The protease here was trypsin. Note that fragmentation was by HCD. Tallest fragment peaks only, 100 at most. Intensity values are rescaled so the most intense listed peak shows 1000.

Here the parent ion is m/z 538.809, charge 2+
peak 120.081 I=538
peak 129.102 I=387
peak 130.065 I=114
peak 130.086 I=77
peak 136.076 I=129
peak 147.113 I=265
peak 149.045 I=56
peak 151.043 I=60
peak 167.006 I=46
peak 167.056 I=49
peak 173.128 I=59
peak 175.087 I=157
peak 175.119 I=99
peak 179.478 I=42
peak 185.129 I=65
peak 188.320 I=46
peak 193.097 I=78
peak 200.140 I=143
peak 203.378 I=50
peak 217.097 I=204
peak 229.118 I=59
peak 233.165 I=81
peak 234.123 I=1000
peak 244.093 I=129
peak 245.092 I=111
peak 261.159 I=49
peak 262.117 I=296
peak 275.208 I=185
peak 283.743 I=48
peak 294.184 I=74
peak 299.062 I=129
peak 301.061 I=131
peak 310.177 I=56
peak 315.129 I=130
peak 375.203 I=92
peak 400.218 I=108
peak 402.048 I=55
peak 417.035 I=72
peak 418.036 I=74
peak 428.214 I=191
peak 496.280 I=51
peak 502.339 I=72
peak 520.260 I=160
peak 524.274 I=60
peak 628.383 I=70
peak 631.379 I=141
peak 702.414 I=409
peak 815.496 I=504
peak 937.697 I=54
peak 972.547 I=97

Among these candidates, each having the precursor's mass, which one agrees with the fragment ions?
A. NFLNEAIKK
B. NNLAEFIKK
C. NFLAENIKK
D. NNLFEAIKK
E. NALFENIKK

C: NFLAENIKK. Matches among the b and y ions: 6 for A, 2 for B, 8 for C, 2 for D and 4 for E.

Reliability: 0.99
Labelled peaks: 120.08 -> imm F, 129.10 -> y1-H2O, 130.09 -> y1-NH3, 147.11 -> y1, 185.13 -> internal LA, 233.17 -> internal FL-CO, 234.12 -> a2, 244.09 -> internal EN, 245.09 -> b2-NH3, 261.16 -> internal FL, 262.12 -> b2, 275.21 -> y2, 315.13 -> internal AEN, 375.20 -> b3, 428.21 -> internal LAEN, 502.34 -> y4, 631.38 -> y5, 702.41 -> y6, 815.50 -> y7